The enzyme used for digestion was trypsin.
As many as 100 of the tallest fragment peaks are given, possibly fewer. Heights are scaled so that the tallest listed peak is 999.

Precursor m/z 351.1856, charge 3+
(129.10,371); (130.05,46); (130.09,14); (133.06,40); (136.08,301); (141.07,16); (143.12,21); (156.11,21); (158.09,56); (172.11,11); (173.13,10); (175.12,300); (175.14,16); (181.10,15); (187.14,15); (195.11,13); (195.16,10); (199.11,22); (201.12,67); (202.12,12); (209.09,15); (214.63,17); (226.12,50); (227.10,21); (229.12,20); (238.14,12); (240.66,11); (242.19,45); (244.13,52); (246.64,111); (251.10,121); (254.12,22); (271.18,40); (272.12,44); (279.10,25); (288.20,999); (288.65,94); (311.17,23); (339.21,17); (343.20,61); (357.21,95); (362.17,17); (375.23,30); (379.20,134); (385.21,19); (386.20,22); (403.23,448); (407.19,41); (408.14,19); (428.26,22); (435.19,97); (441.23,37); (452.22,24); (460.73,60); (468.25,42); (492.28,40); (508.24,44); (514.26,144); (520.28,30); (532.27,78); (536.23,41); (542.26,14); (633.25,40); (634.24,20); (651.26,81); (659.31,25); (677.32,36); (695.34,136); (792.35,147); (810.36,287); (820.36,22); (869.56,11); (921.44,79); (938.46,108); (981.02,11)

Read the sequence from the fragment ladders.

With a charge of 3+, the precursor at m/z 351.1856 amounts to 1050.535 Da as a neutral molecule.

Beginning at water plus a proton (19.018), read the y ions from the C-terminus:
y1 175.12: +156.10 = R
y2 288.20: +113.08 = L/I
y3 403.23: +115.03 = D
y4 532.27: +129.04 = E
y5 695.34: +163.07 = Y
y6 810.36: +115.02 = D
y7 938.46: +128.10 = K
From: last y ion; to: whole peptide (MH+); difference: 113.08 = L/I

b series | from N-terminus | start H+ (1.007):
b2 242.19: +241.18 = a gap (could be K + L/I, in either order)
b3 357.21: +115.02 = D
b4 520.28: +163.07 = Y

Peptide matched to the spectrum: LKDYEDLR, computed mass 1050.535 Da. The steps do not tell L from I, so the letters chosen there are not shown by the ladders.

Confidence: high
Peak identities:
- 136.08: Imm-Y
- 158.09: y1-NH3
- 175.12: y1
- 201.12: internal DL-CO
- 229.12: internal DL
- 242.19: b2
- 244.13: internal KD
- 251.10: internal DY-CO
- 271.18: y2-NH3
- 279.10: internal DY
- 288.20: y2
- 339.21: b3-H2O
- 357.21: b3
- 385.21: y3-H2O
- 386.20: y3-NH3
- 403.23: y3
- 407.19: internal KDY
- 408.14: internal DYE
- 460.73: y7-H2O++
- 492.28: a4
- 514.26: y4-H2O
- 520.28: b4
- 532.27: y4
- 536.23: internal KDYE
- 677.32: y5-H2O
- 695.34: y5
- 792.35: y6-H2O
- 810.36: y6
- 921.44: y7-NH3
- 938.46: y7